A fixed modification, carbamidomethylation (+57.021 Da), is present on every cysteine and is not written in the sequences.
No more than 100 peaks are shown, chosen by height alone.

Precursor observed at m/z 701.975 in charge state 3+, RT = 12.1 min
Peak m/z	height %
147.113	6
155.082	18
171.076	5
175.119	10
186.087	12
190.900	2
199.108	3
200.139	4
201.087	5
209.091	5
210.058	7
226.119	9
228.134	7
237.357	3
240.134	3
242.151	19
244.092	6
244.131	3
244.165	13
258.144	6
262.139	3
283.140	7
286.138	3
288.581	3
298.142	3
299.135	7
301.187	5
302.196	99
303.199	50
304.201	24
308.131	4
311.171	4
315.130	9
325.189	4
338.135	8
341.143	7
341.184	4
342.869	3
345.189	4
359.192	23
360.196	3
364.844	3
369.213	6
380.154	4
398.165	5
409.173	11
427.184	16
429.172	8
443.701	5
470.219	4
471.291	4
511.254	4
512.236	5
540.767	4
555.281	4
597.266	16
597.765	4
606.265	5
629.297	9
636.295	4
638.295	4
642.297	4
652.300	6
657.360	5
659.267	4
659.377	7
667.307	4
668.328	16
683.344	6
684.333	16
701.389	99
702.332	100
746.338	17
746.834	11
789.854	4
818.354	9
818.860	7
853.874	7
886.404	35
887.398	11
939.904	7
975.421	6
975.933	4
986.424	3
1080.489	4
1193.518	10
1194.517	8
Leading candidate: GPAGDAGSP[Oxidation]GQP[Oxidation]GHP[Oxidation]GSP[Oxidation]GNP[Oxidation]GR
Certainty: likely, 70%
Annotated peaks:
175.119: y1
345.189: y3
629.297: y6
886.404: y9
443.701: y9^2
512.236: y10^2
1080.489: y11
1193.518: y12
597.266: y12^2
746.338: y15^2
789.854: y16^2
818.354: y17^2
853.874: y18^2
939.904: y20^2
975.421: y21^2
155.082: b2
226.119: b3
283.140: b4
398.165: b5
652.300: y13-H2O^2
380.154: b5-H2O
244.092: internal AGD
299.135: internal P[Oxidation]GQ
315.130: internal AGDA
341.143: internal PAGD
606.265: internal P[Oxidation]GQP[Oxidation]GH
597.765: y12^2 iso1
746.834: y15^2 iso1
818.860: y17^2 iso1
1194.517: y12 iso1

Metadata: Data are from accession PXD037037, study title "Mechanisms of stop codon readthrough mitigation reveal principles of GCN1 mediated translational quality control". The study covers Caenorhabditis elegans and Homo sapiens. The peptides come from proteins digested with trypsin. Mass spectrometer: Q Exactive HF. Fragmentation method: HCD.